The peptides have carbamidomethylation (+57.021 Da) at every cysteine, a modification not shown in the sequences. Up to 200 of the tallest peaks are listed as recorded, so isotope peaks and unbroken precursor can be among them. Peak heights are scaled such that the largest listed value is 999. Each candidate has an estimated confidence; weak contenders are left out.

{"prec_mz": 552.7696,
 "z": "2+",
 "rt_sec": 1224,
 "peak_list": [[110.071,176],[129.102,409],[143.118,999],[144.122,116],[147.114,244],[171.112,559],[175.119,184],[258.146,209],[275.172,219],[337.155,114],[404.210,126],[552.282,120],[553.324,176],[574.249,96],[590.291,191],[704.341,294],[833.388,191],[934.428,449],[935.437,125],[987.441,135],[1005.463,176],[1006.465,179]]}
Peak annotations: 147.114 -> y1 +K | 275.172 -> y2 +Q | 404.210 -> y3 +E | 590.291 -> y4 +W | 704.341 -> y5 +N | 833.388 -> y6 +E | 934.428 -> y7 +T | 1005.463 -> y8 +A | 171.112 -> b2 +VA | 129.102 -> y1-H2O | 258.146 -> y2-NH3 | 987.441 -> y8-H2O | 143.118 -> a2 | 144.122 -> a2 iso1 | 935.437 -> y7 iso1 | 1006.465 -> y8 iso1
Best hit: VATENWEQK
Estimated confidence: secure, 99%
Chemical formula: C48H73N13O17
Calculated monoisotopic mass: 1103.5247 Da
Mass error: -0.1 ppm
Matched intensity: 84%
Taxon: Homo sapiens
Measured neutral mass: 1103.525 Da
Termini: one end was not made by the enzyme

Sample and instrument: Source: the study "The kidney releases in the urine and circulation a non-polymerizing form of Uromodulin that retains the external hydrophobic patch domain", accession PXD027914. The sample originates from Homo sapiens. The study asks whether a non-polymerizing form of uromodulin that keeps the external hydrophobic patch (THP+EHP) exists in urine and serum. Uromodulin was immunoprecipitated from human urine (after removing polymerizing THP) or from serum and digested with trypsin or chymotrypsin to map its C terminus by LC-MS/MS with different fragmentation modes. The protease here was trypsin. Fragmentation method: HCD.